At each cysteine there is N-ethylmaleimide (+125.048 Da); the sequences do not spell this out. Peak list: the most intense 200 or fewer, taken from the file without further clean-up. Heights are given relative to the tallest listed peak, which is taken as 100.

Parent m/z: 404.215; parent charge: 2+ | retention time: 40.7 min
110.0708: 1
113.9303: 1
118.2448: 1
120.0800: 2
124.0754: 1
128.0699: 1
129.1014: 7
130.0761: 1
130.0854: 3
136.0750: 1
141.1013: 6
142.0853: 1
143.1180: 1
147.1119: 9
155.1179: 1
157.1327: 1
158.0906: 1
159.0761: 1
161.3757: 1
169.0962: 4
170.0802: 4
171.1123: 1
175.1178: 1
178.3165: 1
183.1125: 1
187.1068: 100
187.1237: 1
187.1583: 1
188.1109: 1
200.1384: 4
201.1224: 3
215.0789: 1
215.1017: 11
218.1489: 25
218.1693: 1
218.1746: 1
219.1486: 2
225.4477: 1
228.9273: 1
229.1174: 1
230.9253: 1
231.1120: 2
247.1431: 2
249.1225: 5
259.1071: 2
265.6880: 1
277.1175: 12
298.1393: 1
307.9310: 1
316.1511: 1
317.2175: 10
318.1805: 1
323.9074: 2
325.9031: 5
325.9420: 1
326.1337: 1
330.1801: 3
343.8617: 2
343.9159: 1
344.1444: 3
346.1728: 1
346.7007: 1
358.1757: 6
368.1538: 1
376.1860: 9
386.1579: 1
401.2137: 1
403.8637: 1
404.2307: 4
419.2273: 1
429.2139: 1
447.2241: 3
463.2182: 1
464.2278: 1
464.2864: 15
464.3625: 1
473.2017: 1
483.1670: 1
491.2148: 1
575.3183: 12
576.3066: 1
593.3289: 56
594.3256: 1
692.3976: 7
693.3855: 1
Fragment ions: 147.1119: y1 +K | 218.1489: y2 +A | 317.2175: y3 +V | 464.2864: y4 +F | 593.3289: y5 +E | 692.3976: y6 +V | 346.7007: y6²⁺ | 215.1017: b2 +DV | 344.1444: b3 +E | 491.2148: b4 +F | 129.1014: y1-H2O | 130.0854: y1-NH3 | 200.1384: y2-H2O | 201.1224: y2-NH3 | 575.3183: y5-H2O | 576.3066: y5-NH3 | 326.1337: b3-H2O | 473.2017: b4-H2O | 187.1068: a2 | 316.1511: a3 | 463.2182: a4 | 143.1180: internal VA-CO | 171.1123: internal VA | 219.1486: internal FV-CO | 229.1174: internal VE | 247.1431: internal FV | 249.1225: internal EF-CO | 259.1071: internal EF-H2O | 277.1175: internal EF | 318.1805: internal FVA | 358.1757: internal VEF-H2O | 376.1860: internal VEF | 447.2241: internal EFVA | 120.0800: Imm-F | 188.1109: a2+i
Call: DVEFVAK
Match confidence: 99%
Lower-ranked matches: none in contention
Modified residues: none
Cleavages seen: 6 of 6
From protein: Glycerone kinase (Rt10032_c01g0231, A0A511K9T1)
Neutral mass: 806.415 Da
Specificity: one end was not made by the enzyme

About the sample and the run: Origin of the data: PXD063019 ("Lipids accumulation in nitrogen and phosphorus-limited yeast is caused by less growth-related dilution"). Species listed for the study: Yarrowia lipolytica and Rhodotorula toruloides. Sample details: strain: IFO0880; material: cells; method: label-free data-dependent acquisition, Orbitrap Fusion Lumos. Protein digestion was performed with trypsin. The fragments were produced by HCD.